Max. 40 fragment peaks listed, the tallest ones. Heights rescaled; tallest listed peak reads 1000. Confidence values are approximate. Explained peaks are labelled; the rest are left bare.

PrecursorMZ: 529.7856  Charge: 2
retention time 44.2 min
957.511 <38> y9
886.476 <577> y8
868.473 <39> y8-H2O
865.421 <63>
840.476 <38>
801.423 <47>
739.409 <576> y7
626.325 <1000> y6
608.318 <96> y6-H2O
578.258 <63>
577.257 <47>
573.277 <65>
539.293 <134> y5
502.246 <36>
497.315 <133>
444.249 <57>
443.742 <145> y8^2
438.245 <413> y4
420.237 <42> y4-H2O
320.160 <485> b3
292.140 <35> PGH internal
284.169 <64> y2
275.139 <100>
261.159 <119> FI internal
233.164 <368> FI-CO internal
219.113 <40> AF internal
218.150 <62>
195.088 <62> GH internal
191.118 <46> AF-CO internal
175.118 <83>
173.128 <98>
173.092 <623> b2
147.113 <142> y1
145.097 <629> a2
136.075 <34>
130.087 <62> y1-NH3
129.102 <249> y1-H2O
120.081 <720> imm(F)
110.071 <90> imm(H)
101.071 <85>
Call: TAFISTPGHK [0.99]
Mods: none; Molecular formula: C48H75N13O14; Calculated monoisotopic mass: 1057.5556 Da; Share of listed intensity explained: 87%; Bonds covered: 8 of 9; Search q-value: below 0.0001

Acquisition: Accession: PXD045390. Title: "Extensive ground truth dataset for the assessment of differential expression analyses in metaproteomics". Proteins were subjected to digestion with trypsin. Fragmentation: HCD; instrument: Orbitrap Exploris 480.